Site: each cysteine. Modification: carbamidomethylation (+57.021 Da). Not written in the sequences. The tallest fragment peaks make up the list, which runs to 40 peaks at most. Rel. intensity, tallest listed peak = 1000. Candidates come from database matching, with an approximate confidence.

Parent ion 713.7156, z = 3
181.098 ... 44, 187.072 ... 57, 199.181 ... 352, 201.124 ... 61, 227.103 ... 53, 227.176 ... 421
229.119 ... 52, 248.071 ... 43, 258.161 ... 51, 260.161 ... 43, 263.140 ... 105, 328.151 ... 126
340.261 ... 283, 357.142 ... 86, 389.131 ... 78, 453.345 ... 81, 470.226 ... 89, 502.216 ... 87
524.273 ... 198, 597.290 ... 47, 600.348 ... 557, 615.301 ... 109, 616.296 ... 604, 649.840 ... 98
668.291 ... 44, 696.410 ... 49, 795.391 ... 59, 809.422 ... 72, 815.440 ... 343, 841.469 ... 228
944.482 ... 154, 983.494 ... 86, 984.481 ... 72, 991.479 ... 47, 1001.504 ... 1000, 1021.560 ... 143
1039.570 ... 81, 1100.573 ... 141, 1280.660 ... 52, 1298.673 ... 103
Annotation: y2 +IQ at 260.161; y5 +PRS at 600.348; y7 +TN at 815.440; y8 +E at 944.482; y9 +G at 1001.504; y10 +V at 1100.573; y12 +PT at 1298.673; y12²⁺ at 649.840; b2 +II at 227.176; b3 +L at 340.261; b4 +L at 453.345; b8 at 841.469; b10 +PT at 1039.570; y9-H2O at 983.494; y9-NH3 at 984.481; y12-H2O at 1280.660; b10-H2O at 1021.560; a2 at 199.181; internal GE at 187.072; internal TV at 201.124; internal TDGD at 389.131
Best match: IILLTDGDPTVGETNPRSIQ
Assignment confidence: 99%
Calculated mass: 2138.1219 Da | Mass error: +1.4 ppm | Matched intensity: 69% | Cleavages seen: 10 of 19 | Measured neutral mass: 2138.125 Da | Cleavage: one end was not made by the enzyme

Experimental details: Sample organism: Homo sapiens. Experimental condition: method: Orbitrap Fusion Lumos, chymotrypsin digest, EThcD. Proteolysis was carried out with chymotrypsin. The experiment used HCD for fragmentation.